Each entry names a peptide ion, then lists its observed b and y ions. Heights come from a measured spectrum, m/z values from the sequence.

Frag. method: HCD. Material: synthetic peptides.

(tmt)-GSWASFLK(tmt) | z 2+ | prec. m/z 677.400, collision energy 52
287.19 (61) b1; 374.22 (100) b2; 376.28 (41) y1; 489.36 (12) y2;
560.30 (45) b3; 631.34 (32) b4; 636.43 (4) y3; 718.37 (17) b5;
723.46 (3) y4; 794.50 (1) y5; 865.44 (2) b6

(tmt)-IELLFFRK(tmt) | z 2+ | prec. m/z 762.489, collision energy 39
343.25 (65) b1; 376.28 (100) y1; 472.30 (88) b2; 526.84 (30) y6(2+);
574.86 (20) b7(2+); 585.38 (57) b3; 698.46 (61) b4; 826.51 (22) y4;
845.53 (38) b5; 939.60 (22) y5; 992.60 (14) b6; 1052.68 (31) y6;
1148.70 (16) b7; 1181.72 (45) y7

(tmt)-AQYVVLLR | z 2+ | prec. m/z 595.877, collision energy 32
175.12 (100) y1; 288.20 (6) y2; 301.21 (28) b1; 401.29 (8) y3;
429.27 (21) b2; 500.36 (7) y4; 592.33 (30) b3; 599.42 (10) y5;
691.40 (63) b4; 762.49 (22) y6; 790.47 (97) b5; 890.55 (34) y7;
903.55 (78) b6; 1016.63 (32) b7